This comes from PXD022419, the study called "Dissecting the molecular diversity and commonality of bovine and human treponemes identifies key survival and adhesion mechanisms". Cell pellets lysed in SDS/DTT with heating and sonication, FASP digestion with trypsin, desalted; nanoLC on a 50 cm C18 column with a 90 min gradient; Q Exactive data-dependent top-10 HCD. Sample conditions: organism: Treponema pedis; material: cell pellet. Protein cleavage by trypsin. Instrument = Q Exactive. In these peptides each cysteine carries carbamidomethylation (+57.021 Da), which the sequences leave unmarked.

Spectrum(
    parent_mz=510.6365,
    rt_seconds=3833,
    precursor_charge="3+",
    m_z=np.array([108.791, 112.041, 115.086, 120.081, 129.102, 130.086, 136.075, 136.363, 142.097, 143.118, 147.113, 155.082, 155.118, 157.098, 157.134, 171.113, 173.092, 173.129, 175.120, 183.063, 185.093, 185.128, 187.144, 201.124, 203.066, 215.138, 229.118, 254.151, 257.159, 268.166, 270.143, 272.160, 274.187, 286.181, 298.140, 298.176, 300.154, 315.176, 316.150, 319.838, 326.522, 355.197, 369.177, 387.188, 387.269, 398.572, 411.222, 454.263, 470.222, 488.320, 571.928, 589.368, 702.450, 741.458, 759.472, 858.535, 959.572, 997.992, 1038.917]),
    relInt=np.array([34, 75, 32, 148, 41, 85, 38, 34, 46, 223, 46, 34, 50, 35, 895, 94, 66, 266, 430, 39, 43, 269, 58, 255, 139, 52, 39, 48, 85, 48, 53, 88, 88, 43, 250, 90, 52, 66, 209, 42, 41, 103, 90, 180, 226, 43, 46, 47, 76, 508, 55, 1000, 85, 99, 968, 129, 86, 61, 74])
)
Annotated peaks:
175.120  y1+
274.187  y2+
387.269  y3+
488.320  y4+
589.368  y5+
702.450  y6+
759.472  y7+
858.535  y8+
185.128  b2+
300.154  b3+
387.188  b4+
257.159  y2-NH3+
286.181  y5-H2O++
741.458  y7-H2O+
369.177  b4-H2O+
157.134  a2+
272.160  a3+
129.102  internal VG-CO
143.118  internal GL-CO
155.082  internal AT-H2O
157.098  internal VG
171.113  internal GL
173.092  internal AT
173.129  internal SL-CO
187.144  internal LT-CO
201.124  internal SL
203.066  internal DS
215.138  internal LT
229.118  internal LD
298.140  internal LDS-H2O
316.150  internal LDS
Interpretation: ALDSLATVGLTTLVR
Chance of being right: 0.99
PTMs: none; Mass error: +3.4 ppm; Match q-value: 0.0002; Protein: HEAT repeat domain-containing protein (TPE_2203, S5ZPW6); Residues: 75-89; Measured neutral mass: 1528.888 Da